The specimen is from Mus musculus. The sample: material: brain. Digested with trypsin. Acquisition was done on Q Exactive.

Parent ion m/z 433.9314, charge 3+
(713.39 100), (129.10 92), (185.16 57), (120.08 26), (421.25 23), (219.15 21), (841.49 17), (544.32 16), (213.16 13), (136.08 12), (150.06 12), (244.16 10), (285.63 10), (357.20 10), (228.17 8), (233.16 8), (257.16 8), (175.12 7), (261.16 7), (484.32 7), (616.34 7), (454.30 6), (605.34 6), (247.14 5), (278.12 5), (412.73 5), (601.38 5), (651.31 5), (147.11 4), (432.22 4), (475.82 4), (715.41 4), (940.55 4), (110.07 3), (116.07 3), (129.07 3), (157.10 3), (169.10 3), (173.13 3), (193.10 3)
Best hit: VIFVKPAIQER 99%
Modifications: none
Formula: C61H102N16O15
Bonds covered: 7 of 10
Species: Mus musculus
Neutral mass: 1298.772 Da
Specificity: one end was not made by the enzyme
Residues whose order the peaks leave open: V1-I2, A7-I8, Q9-E10
Fragment matches: y6 = 713.39; a2 = 185.16; imm F = 120.08; y7++ = 421.25; int FV-CO = 219.15; y7 = 841.49; y9++ = 544.32; b2 = 213.16; y6++ = 357.20; int VK = 228.17; int IF-CO = 233.16; y1 = 175.12; int IF = 261.16; y5 = 616.34; int FV = 247.14; y7-NH3++ = 412.73; y3 = 432.22; y8 = 940.55; int PA = 169.10